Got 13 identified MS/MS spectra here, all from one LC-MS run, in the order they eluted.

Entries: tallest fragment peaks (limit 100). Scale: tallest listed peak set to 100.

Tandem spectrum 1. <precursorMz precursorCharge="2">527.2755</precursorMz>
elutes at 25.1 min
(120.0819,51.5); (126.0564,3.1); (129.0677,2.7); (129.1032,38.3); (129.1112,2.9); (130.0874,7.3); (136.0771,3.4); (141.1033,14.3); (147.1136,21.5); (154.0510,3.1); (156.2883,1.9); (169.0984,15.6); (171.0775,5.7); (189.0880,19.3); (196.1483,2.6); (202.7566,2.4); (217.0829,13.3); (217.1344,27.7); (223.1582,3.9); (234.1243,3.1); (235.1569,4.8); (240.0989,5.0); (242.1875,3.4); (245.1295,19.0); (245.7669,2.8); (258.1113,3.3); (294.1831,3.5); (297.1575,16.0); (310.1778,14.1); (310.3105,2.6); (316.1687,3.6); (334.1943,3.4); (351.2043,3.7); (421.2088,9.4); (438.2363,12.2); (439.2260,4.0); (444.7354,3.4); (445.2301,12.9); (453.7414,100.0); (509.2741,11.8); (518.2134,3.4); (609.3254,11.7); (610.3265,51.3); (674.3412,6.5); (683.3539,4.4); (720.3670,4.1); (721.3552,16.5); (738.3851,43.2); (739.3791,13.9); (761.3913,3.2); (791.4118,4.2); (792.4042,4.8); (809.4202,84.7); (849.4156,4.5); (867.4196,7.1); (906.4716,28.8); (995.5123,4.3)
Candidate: FPAQTASGFK, very high
Precursor error: +7.0 ppm
Observed mass: 1052.536 Da
Peaks accounted for:
453.7414	y9 2+
809.4202	y8
120.0819	imm. F
610.3265	y6
738.3851	y7
129.1032	y1-H2O
906.4716	y9
217.1344	a2
147.1136	y1
245.1295	b2
721.3552	y7-NH3
297.1575	PAQ internal
169.0984	PA internal
141.1033	PA-CO internal
445.2301	y9-NH3 2+
438.2363	y4
509.2741	y5
421.2088	y4-NH3
130.0874	y1-NH3
791.4118	y8-H2O
720.3670	y7-H2O
351.2043	y3
316.1687	b3
294.1831	y2
444.7354	y9-H2O 2+

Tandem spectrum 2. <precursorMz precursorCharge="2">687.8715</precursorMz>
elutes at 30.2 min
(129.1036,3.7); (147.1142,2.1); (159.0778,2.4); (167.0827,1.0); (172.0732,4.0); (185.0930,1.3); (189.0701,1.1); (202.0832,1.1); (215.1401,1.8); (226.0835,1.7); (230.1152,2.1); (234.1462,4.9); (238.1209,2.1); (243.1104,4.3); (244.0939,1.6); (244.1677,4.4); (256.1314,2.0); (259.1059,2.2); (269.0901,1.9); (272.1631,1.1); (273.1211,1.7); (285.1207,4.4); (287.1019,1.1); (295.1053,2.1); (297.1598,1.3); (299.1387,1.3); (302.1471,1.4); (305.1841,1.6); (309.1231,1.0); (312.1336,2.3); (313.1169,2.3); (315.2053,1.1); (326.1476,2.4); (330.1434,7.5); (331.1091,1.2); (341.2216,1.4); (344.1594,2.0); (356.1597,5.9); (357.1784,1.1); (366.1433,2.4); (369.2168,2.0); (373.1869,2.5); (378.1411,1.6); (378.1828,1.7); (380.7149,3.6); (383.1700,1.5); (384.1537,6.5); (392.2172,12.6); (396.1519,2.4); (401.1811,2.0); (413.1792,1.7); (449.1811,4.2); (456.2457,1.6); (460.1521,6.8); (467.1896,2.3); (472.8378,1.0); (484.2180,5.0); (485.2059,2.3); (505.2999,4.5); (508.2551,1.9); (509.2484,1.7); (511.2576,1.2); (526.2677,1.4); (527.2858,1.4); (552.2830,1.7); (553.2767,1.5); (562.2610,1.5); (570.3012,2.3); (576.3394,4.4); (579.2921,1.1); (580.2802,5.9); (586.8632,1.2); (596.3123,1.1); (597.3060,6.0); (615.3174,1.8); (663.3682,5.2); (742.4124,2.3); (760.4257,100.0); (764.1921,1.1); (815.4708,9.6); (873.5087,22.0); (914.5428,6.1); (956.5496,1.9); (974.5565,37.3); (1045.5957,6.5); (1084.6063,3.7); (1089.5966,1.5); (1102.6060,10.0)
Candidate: ASNGATLPSALSASK, very high
Precursor error: +9.7 ppm
Observed mass: 1373.728 Da
Peaks accounted for:
760.4257	y8
974.5565	y10
873.5087	y9
392.2172	y4
330.1434	b4
384.1537	b5-NH3
1045.5957	y11
597.3060	b7-H2O
663.3682	y7
484.2180	b6-H2O
234.1462	y2
505.2999	y5
576.3394	y6
243.1104	NGA internal
172.0732	NG internal
1084.6063	y12-H2O
129.1036	y1-H2O
380.7149	y8 2+
373.1869	a5
159.0778	b2
313.1169	b4-NH3
485.2059	b6-NH3
742.4124	y8-H2O
312.1336	b4-H2O
259.1059	SNG internal
230.1152	GAT internal
238.1209	PSA-H2O internal
147.1142	y1
344.1594	NGAT internal
256.1314	PSA internal
401.1811	b5
369.2168	LPSA internal
956.5496	y10-H2O
215.1401	TL internal
615.3174	b7
273.1211	b3
305.1841	y3
456.2457	PSALS internal
383.1700	b5-H2O
302.1471	a4
527.2858	PSALSA internal
185.0930	PS internal
202.0832	SN internal
272.1631	SAL internal
167.0827	PS-H2O internal

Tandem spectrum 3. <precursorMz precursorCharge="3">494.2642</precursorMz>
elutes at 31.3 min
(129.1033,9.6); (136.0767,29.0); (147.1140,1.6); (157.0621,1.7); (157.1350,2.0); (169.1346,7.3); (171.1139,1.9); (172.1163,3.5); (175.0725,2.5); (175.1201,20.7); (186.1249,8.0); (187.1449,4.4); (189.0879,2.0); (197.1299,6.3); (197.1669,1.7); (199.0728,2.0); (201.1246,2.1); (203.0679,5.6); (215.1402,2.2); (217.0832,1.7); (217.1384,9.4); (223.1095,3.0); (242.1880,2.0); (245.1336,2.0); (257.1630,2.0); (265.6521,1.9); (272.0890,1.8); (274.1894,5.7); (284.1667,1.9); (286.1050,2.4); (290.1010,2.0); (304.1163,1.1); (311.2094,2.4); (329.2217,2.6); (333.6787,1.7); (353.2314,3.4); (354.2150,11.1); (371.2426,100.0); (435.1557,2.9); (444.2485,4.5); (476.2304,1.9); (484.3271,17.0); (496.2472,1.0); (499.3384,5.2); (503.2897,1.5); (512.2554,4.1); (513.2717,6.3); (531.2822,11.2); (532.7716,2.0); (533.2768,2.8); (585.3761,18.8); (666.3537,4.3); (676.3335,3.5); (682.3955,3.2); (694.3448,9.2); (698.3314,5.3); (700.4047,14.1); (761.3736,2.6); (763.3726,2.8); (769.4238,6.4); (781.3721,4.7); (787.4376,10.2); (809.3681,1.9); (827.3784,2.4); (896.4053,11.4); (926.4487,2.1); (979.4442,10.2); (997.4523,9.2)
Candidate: KLSDSYSN(deam)TLPVR, very high
Precursor error: +9.3 ppm
Observed mass: 1479.771 Da
Peaks accounted for:
371.2426	y3
136.0767	imm. Y
175.1201	y1
585.3761	y5
484.3271	y4
700.4047	y6
896.4053	b8
531.2822	b5
354.2150	y3-NH3
787.4376	y7
979.4442	b9-H2O
997.4523	b9
694.3448	b6
186.1249	y3 2+
169.1346	PV-CO internal
769.4238	y7-H2O
513.2717	b5-H2O
197.1299	PV internal
274.1894	y2
203.0679	SD internal
781.3721	b7
444.2485	b4
187.1449	TL-CO internal
666.3537	a6
676.3335	b6-H2O
353.2314	y3-H2O
682.3955	y6-H2O
763.3726	b7-H2O
329.2217	b3
175.0725	SD-CO internal
311.2094	b3-H2O
286.1050	SN(deam)T-H2O internal
215.1402	TL internal
201.1246	LS internal
257.1630	y2-NH3
242.1880	b2
199.0728	N(deam)T-H2O internal
189.0879	N(deam)T-CO internal
290.1010	SDS internal
272.0890	SDS-H2O internal
217.0832	N(deam)T internal
503.2897	a5
304.1163	SN(deam)T internal

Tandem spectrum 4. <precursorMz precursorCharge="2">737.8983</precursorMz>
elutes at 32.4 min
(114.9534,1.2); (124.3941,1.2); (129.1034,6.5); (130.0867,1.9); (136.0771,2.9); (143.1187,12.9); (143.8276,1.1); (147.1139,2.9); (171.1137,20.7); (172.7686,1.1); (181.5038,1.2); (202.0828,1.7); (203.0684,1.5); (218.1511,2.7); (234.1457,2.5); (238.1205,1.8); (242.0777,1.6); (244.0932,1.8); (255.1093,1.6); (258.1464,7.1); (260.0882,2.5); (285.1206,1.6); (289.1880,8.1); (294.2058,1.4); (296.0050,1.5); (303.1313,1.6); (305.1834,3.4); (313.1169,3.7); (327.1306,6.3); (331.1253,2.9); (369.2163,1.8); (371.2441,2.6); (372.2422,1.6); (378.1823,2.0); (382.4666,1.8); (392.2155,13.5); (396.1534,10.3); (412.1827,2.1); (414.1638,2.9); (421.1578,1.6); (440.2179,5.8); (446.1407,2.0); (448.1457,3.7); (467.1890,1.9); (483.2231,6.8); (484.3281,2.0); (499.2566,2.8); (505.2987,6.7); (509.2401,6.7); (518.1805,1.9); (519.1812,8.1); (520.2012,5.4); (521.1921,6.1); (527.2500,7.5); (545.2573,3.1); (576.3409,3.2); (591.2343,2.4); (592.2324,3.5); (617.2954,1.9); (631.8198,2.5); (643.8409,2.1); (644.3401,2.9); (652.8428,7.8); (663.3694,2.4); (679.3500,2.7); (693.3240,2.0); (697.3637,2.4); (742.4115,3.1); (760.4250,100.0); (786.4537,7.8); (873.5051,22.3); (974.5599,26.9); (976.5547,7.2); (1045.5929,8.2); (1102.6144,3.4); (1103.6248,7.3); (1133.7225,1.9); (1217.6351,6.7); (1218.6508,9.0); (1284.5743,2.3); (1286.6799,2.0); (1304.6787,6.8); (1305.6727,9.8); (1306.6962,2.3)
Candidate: VASN(deam)GATLPSALSASK, very high
Precursor error: +9.9 ppm
Observed mass: 1473.782 Da
Peaks accounted for:
760.4250	y8
974.5599	y10
873.5051	y9
171.1137	b2
392.2155	y4
143.1187	a2
1305.6727	y14 iso1
1045.5929	y11
652.8428	y14 2+
258.1464	b3
1304.6787	y14
483.2231	b6-H2O
505.2987	y5
1217.6351	y13
129.1034	y1-H2O
1102.6144	y12
305.1834	y3
576.3409	y6
742.4115	y8-H2O
147.1139	y1
644.3401	y14-H2O 2+ iso1
331.1253	ASN(deam)G internal
679.3500	y15-H2O 2+
234.1457	y2
260.0882	SN(deam)G internal
697.3637	b8-H2O
663.3694	y7
412.1827	b5-H2O
643.8409	y14-H2O 2+
1286.6799	y14-H2O
130.0867	y1-NH3
369.2163	LPSA internal
244.0932	N(deam)GA internal
242.0777	SN(deam)G-H2O internal
203.0684	SN(deam) internal

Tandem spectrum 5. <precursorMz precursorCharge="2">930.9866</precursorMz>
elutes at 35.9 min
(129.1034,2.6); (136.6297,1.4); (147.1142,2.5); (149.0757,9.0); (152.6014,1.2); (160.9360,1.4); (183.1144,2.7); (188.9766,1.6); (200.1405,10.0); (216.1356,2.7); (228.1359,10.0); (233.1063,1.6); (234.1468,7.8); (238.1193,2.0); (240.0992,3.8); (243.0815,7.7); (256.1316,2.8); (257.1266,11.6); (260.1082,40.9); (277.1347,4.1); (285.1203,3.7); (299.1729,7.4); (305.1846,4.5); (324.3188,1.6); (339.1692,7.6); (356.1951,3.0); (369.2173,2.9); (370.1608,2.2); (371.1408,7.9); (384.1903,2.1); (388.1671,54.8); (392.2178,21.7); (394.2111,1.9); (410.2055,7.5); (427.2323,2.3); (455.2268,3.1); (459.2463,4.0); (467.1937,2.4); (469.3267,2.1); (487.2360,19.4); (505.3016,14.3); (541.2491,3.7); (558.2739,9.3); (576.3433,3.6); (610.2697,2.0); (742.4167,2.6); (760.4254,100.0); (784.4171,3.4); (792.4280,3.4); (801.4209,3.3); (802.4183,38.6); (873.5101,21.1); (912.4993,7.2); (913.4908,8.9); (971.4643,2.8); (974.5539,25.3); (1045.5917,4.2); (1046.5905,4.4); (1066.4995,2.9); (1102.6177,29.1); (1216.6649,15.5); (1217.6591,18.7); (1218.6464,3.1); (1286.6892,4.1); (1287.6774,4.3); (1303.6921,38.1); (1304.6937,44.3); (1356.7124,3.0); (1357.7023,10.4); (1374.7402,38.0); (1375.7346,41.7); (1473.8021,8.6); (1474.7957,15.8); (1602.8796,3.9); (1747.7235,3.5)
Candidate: MQQVASNGATLPSALSASK, very high
Precursor error: +9.4 ppm
Observed mass: 1859.959 Da
Peaks accounted for:
760.4254	y8
388.1671	b3
1304.6937	y14 iso1
1375.7346	y15 iso1
260.1082	b2
1303.6921	y14
1374.7402	y15
1102.6177	y12
974.5539	y10
392.2178	y4
873.5101	y9
487.2360	b4
1217.6591	y13 iso1
1216.6649	y13
505.3016	y5
257.1266	QQ internal
1357.7023	y15-NH3
200.1405	QV-CO internal
228.1359	QV internal
558.2739	b5
1473.8021	y16
371.1408	b3-NH3
234.1468	y2
243.0815	b2-NH3
299.1729	QVA internal
305.1846	y3
1046.5905	y11 iso1
1045.5917	y11
541.2491	b5-NH3
576.3433	y6
792.4280	y17-H2O 2+
1356.7124	y15-H2O
356.1951	QQV internal
369.2173	LPSA internal
256.1316	PSA internal
216.1356	y2-H2O
742.4167	y8-H2O
129.1034	y1-H2O
147.1142	y1
427.2323	QQVA internal
370.1608	b3-H2O
238.1193	PSA-H2O internal

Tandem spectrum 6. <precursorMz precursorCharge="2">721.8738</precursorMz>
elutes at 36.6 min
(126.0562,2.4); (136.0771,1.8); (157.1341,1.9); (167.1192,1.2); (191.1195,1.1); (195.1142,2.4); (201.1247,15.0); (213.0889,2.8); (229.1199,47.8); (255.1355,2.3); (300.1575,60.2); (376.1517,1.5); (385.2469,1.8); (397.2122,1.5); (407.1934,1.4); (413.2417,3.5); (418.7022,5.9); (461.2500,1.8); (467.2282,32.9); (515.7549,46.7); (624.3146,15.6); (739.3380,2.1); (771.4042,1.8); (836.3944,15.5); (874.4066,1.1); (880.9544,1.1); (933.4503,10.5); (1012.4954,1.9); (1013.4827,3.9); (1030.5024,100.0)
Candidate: DLAIPPPDYGAASR, very high
Precursor error: +8.9 ppm
Observed mass: 1441.733 Da
Peaks accounted for:
1030.5024	y10
300.1575	b3
229.1199	b2
515.7549	y10 2+
467.2282	y9 2+
624.3146	y6
836.3944	y8
201.1247	a2
933.4503	y9
418.7022	y8 2+
1013.4827	y10-NH3
413.2417	b4
213.0889	PD internal
195.1142	PP internal
739.3380	y7
1012.4954	y10-H2O
461.2500	y5
136.0771	imm. Y
385.2469	a4
376.1517	PDY internal
407.1934	PPPD internal
167.1192	PP-CO internal

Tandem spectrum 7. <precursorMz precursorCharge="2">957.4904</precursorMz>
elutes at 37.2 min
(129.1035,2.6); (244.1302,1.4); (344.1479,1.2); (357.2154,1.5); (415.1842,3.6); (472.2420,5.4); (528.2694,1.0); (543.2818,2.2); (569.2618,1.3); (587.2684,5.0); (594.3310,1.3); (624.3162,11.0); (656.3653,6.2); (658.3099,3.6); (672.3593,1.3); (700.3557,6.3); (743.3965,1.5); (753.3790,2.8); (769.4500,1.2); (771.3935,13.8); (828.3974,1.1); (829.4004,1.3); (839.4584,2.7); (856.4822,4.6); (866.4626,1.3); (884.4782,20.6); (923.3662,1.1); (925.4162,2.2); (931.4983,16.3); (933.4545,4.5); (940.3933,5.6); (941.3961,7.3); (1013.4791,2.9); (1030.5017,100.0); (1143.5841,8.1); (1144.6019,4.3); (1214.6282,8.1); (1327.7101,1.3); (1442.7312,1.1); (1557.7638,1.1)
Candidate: LDKDDLAIPPPDYGAASR, high
Precursor error: +6.9 ppm
Observed mass: 1912.966 Da
Peaks accounted for:
1030.5017	y10
884.4782	b8
771.3935	b7
624.3162	y6
1143.5841	y11
1214.6282	y12
700.3557	b6
472.2420	b4
587.2684	b5
856.4822	a8
933.4545	y9
415.1842	DDLA internal
1013.4791	y10-NH3
753.3790	b7-H2O
743.3965	a7
357.2154	b3
244.1302	DK internal
569.2618	b5-H2O
1327.7101	y13
672.3593	a6
866.4626	b8-H2O
344.1479	DDL internal
1557.7638	y15
1442.7312	y14

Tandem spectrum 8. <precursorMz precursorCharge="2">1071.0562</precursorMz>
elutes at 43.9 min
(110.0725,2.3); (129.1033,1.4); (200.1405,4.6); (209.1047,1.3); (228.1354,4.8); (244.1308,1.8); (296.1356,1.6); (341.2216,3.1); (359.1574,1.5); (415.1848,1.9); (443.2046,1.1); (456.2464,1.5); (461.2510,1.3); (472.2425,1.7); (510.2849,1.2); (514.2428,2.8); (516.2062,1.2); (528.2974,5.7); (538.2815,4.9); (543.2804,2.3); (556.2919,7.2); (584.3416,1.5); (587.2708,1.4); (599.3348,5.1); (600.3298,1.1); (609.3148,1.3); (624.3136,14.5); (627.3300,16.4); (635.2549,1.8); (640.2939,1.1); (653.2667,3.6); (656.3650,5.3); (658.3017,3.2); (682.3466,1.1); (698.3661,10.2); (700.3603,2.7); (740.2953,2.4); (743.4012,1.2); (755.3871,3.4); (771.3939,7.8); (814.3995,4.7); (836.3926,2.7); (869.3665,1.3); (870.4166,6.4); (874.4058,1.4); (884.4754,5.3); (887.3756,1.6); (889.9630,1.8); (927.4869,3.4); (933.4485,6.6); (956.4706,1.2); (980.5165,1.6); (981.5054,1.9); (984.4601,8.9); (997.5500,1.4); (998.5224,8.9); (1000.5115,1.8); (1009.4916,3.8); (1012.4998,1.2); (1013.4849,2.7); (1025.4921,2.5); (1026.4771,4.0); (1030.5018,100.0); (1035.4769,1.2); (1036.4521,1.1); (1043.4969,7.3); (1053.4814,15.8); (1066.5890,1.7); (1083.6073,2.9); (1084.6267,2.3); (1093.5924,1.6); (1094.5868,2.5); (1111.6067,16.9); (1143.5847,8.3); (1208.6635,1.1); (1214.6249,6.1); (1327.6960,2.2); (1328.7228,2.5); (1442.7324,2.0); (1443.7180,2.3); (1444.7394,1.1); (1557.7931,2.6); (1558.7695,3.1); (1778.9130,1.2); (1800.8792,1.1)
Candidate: NLLDKDDLAIPPPDYGAASR, very high
Precursor error: +8.3 ppm
Observed mass: 2140.098 Da
Peaks accounted for:
1030.5018	y10
1111.6067	b10
624.3136	y6
998.5224	b9
1143.5847	y11
933.4485	y9
1214.6249	y12
228.1354	b2
814.3995	b7
200.1405	a2
927.4869	b8
341.2216	b3
1083.6073	a10
836.3926	y8
1013.4849	y10-NH3
1557.7931	y15
1094.5868	b10-NH3
1327.6960	y13
1442.7324	y14
981.5054	b9-NH3
415.1848	DDLA internal
244.1308	DK internal
472.2425	LDKD internal
1093.5924	b10-H2O
980.5165	b9-H2O
359.1574	DKD internal
584.3416	b5
456.2464	b4
461.2510	y5
1012.4998	y10-H2O
682.3466	b6-NH3
1800.8792	y17
1208.6635	b11

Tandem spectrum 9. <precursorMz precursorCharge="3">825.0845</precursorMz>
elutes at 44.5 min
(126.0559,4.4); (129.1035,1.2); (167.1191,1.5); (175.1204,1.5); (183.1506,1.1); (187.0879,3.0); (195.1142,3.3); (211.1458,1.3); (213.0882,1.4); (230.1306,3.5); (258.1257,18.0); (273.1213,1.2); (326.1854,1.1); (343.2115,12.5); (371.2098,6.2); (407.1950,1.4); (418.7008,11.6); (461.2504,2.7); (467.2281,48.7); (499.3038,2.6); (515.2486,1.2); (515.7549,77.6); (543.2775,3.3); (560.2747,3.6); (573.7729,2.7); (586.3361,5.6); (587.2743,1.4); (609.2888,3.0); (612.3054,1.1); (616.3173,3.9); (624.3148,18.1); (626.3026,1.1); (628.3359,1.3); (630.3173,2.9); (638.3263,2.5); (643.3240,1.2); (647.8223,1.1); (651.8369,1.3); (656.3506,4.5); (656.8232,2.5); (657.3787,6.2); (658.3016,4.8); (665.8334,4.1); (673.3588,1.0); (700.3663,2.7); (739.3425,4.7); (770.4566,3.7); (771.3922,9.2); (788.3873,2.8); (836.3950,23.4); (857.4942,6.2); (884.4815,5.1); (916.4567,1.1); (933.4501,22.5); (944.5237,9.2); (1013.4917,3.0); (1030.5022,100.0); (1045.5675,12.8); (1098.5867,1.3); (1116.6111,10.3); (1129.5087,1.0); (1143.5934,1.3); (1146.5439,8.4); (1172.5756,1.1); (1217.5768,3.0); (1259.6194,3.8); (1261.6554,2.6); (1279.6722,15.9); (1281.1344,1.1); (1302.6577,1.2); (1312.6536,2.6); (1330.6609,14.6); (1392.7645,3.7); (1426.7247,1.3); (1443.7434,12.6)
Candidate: SSTGNLLDKDDLAIPPPDYGAASR, very high
Precursor error: +7.4 ppm
Observed mass: 2472.232 Da
Peaks accounted for:
1030.5022	y10
515.7549	y10 2+
467.2281	y9 2+
836.3950	y8
933.4501	y9
624.3148	y6
1330.6609	b13
1443.7434	b14
418.7008	y8 2+
1146.5439	b11
739.3425	y7
665.8334	b13 2+
1259.6194	b12
560.2747	b6
195.1142	PP internal
1013.4917	b10-H2O
630.3173	b12 2+
788.3873	b8
461.2504	y5
573.7729	b11 2+
1312.6536	b13-H2O
656.8232	b13-H2O 2+
175.1204	y1
167.1191	PP-CO internal
213.0882	PD internal
407.1950	PPPD internal
1426.7247	b14-NH3
211.1458	IP internal
1143.5934	y11
273.1213	TGN internal
1302.6577	a13
916.4567	b18-H2O 2+
183.1506	IP-CO internal
673.3588	b7
1129.5087	b11-NH3

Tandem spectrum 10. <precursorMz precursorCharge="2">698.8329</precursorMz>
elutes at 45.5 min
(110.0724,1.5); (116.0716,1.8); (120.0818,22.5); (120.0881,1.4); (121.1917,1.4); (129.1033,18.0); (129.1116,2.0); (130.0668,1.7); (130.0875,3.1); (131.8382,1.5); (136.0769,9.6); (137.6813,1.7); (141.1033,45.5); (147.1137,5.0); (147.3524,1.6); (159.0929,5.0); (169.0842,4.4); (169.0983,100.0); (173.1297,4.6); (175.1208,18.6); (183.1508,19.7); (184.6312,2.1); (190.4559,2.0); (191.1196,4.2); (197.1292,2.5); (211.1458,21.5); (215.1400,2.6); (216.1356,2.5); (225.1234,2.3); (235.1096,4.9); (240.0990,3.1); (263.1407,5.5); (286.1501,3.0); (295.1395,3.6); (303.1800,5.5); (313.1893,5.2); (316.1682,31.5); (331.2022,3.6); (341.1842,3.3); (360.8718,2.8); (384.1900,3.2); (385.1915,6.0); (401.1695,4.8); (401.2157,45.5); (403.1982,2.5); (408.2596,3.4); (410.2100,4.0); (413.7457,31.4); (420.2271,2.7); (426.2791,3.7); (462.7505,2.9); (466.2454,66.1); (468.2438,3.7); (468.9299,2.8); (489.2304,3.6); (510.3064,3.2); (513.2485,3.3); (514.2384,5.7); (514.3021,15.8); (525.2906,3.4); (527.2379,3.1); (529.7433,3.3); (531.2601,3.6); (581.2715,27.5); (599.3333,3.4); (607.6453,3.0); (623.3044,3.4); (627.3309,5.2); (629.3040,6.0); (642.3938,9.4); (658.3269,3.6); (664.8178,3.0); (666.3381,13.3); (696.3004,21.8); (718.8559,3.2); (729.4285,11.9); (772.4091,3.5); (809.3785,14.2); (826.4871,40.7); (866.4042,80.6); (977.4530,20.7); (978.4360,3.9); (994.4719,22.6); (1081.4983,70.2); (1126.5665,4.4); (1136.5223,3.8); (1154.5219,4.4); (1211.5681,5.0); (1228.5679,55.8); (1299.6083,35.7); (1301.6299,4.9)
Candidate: PAFSQGLDDYGAR, very high
Precursor error: +6.7 ppm
Observed mass: 1395.651 Da
Peaks accounted for:
169.0983	b2
866.4042	y8
1081.4983	y10
466.2454	y4
1228.5679	y11
141.1033	a2
1299.6083	y12
316.1682	b3
581.2715	y5
994.4719	y9
120.0818	imm. F
696.3004	y6
175.1208	y1
809.3785	y7
136.0769	imm. Y
385.1915	b4-H2O
514.2384	b5-NH3
303.1800	y3
235.1096	FS internal
401.1695	GLDD internal
531.2601	b5
513.2485	b5-H2O
286.1501	y3-NH3
403.1982	b4

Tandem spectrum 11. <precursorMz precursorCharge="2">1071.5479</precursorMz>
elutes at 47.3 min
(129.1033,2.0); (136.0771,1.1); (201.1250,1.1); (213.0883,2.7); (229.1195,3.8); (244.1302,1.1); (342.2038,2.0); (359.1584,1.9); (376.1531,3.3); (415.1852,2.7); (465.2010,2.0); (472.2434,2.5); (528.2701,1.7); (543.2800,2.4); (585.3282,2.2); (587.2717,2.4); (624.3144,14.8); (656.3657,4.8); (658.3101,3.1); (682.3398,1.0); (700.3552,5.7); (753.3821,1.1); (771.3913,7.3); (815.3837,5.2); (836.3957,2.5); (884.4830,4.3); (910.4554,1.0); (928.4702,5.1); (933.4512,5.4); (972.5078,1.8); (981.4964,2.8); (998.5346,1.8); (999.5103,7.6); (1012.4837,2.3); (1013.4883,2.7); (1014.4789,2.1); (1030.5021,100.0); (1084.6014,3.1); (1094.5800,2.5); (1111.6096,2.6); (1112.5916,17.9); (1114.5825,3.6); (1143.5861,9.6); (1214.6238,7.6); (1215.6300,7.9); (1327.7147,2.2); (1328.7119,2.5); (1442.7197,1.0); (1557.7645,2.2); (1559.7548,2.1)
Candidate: N(deam)LLDKDDLAIPPPDYGAASR, very high
Precursor error: +8.0 ppm
Observed mass: 2141.081 Da
Peaks accounted for:
1030.5021	y10
1112.5916	b10
624.3144	y6
1143.5861	y11
1215.6300	y12 iso1
999.5103	b9
1214.6238	y12
700.3552	b6
933.4512	y9
815.3837	b7
928.4702	b8
229.1195	b2
376.1531	PDY internal
1084.6014	a10
981.4964	b9-H2O
1013.4883	y10-H2O iso1
213.0883	PD internal
415.1852	DDLA internal
836.3957	y8
472.2434	LDKD internal
1328.7119	y13 iso1
1094.5800	b10-H2O
1012.4837	y10-H2O
1327.7147	y13
1557.7645	y15
585.3282	b5
342.2038	b3
359.1584	DKD internal
136.0771	imm. Y
201.1250	a2
244.1302	DK internal
910.4554	b8-H2O
682.3398	b6-H2O

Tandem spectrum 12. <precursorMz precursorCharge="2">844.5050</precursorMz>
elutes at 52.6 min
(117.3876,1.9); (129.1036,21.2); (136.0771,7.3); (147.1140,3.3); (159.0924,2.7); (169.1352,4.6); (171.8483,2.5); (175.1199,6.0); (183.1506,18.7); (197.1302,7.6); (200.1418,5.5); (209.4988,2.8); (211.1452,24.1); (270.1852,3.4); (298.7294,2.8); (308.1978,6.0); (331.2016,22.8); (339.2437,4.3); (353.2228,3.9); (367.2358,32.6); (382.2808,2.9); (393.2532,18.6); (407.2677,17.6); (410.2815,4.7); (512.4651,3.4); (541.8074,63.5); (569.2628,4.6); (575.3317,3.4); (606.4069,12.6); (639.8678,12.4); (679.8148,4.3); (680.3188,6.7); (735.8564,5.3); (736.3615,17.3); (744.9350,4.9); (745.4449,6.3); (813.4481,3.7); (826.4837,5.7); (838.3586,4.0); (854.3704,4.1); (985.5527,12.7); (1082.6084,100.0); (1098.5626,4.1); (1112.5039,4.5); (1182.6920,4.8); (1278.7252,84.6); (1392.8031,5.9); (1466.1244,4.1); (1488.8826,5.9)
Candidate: AKPLPVPPELAPFVGR, high
Precursor error: +7.9 ppm
Observed mass: 1686.995 Da
Peaks accounted for:
1082.6084	y10
1278.7252	y12
541.8074	y10 2+
211.1452	PL internal
183.1506	PL-CO internal
393.2532	b4-NH3
407.2677	PLPV internal
985.5527	y9
606.4069	b6
639.8678	y12 2+
197.1302	PV internal
308.1978	PLP internal
175.1199	y1
1488.8826	y14
200.1418	b2
744.9350	y14 2+
410.2815	b4
169.1352	PV-CO internal
339.2437	KPL internal
575.3317	y5
382.2808	a4

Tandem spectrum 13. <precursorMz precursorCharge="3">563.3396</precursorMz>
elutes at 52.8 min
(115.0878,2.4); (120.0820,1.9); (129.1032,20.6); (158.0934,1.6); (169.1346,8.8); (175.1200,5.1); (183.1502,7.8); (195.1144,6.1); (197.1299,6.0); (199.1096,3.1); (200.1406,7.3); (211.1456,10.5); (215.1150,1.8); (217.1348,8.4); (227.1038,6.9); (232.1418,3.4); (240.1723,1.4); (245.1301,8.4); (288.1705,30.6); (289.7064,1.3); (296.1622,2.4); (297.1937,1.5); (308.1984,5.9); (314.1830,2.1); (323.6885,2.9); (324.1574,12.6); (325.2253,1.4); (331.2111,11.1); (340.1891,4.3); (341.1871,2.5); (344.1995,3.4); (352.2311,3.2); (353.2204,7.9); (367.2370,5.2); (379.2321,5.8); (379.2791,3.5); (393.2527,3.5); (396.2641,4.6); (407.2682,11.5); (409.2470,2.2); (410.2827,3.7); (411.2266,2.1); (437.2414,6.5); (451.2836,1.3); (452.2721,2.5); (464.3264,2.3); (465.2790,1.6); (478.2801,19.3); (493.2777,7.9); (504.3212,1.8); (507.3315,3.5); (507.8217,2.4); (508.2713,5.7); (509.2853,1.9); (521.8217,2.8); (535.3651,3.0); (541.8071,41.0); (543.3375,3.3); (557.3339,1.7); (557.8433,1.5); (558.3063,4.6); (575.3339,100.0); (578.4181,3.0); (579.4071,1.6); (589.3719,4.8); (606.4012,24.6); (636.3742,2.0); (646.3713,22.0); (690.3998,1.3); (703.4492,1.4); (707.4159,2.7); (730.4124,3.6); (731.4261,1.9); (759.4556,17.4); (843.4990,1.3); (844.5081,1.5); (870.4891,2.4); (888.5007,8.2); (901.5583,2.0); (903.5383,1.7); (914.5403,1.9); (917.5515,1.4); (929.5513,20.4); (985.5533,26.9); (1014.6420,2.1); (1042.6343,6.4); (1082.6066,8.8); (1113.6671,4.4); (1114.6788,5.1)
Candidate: AKPLPVPPELAPFVGR, very high
Precursor error: +8.8 ppm
Observed mass: 1686.997 Da
Peaks accounted for:
575.3339	y5
541.8071	y10 2+
288.1705	y5 2+
985.5533	y9
606.4012	b6
646.3713	y6
929.5513	b9
478.2801	y4
759.4556	y7
324.1574	PPE internal
407.2682	PLPV internal
331.2111	y3
211.1456	PL internal
1082.6066	y10
245.1301	PF internal
217.1348	PF-CO internal
888.5007	y8
493.2777	y9 2+
183.1502	PL-CO internal
200.1406	b2
227.1038	PE internal
437.2414	PPEL internal
1042.6343	b10
195.1144	PP internal
197.1299	b4-NH3 2+
308.1984	PLP internal
1114.6788	b11 iso1
175.1200	y1
589.3719	b6-NH3
558.3063	y5-NH3
1113.6671	b11
340.1891	PEL internal
410.2827	b4
393.2527	b4-NH3
507.3315	b5
344.1995	PFV internal
232.1418	y2
352.2311	b7 2+
199.1096	PE-CO internal
323.6885	y6 2+
521.8217	b10 2+
870.4891	y8-H2O
411.2266	PELA internal
1014.6420	a10
314.1830	y3-NH3
901.5583	a9
120.0820	imm. F
504.3212	PLPVP internal
215.1150	y2-NH3
465.2790	b9 2+
158.0934	y1-NH3
297.1937	b3
844.5081	p 2+
703.4492	b7

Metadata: Sample from Homo sapiens. Fragmentation = HCD.